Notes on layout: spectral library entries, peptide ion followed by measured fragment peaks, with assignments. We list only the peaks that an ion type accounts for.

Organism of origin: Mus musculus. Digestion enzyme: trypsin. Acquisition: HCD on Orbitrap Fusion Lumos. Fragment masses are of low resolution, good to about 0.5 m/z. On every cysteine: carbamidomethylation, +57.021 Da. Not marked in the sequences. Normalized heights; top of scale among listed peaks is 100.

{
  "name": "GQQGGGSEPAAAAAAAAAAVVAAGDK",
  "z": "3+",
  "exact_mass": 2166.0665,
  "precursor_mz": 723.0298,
  "mz_values": [147.09,319.17,428.20,461.12,506.19,541.69,577.15,613.20,648.22,659.27,685.31,701.17,730.38,731.29,801.44,872.38,873.40,912.39,940.34,943.36,993.36,1014.36,1085.47],
  "intensity_values": [93,23,27,29,69,39,100,49,39,48,46,17,39,24,83,53,21,46,19,51,16,16,18],
  "ion": ["y1","y3","b5","y5","b12²⁺","b13²⁺","b14²⁺","b15²⁺","b16²⁺","y7","y17²⁺","b8","y8","y8 M+1","y9","y10","y10 M+1","a11","b11","y11","b12-H2O","y12","y13"]
}
Match probability: 99%